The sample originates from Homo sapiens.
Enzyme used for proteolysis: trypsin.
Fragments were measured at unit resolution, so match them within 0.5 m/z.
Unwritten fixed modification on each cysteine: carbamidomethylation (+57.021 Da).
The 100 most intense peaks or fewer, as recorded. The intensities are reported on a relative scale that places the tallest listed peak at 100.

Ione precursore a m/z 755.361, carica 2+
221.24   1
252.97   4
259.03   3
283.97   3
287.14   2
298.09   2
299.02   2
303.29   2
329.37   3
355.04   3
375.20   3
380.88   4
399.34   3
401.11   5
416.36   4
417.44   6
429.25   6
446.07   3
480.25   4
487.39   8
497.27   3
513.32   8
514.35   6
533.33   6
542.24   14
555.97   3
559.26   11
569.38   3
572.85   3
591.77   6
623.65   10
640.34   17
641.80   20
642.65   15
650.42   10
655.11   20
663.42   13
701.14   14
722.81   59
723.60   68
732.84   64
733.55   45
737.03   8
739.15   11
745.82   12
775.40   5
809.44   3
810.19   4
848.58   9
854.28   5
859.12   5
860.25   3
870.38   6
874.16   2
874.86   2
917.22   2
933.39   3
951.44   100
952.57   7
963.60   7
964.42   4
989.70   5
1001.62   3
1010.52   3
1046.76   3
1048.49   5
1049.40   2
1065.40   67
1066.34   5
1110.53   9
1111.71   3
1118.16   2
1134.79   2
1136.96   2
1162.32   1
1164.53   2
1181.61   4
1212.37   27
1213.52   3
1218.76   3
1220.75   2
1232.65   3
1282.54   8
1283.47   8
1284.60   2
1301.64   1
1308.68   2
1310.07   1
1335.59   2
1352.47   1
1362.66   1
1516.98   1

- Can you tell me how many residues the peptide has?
  Length: 12 residues.

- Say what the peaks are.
  - 298.09: b3
- 480.25: y3
- 533.33: y8++
- 542.24: b5-NH3
- 559.26: b5
- 640.34: y4
- 663.42: y10++
- 739.15: y5
- 854.28: y6
- 870.38: b8
- 933.39: y7-H2O
- 951.44: y7
- 952.57: y7 iso1
- 1048.49: y8-NH3
- 1049.40: y8-NH3 iso1
- 1065.40: y8
- 1066.34: y8 iso1
- 1212.37: y9
- 1213.52: y9 iso1
- 1335.59: b11

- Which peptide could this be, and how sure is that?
  LALFNPDVCW[+3.9949]DR - probable

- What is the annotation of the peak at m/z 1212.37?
  The ion observed at m/z 1212.37 is y9. It represents the last 9 residues (FNPDVCWDR), charge 1+.

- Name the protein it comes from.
  Cytochrome c oxidase subunit NDUFA4 (NDUFA4, O00483), residues 36 to 47.

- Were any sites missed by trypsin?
  No.

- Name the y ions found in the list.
  y3, y4, y5, y6, y7, y8, y9 and y10.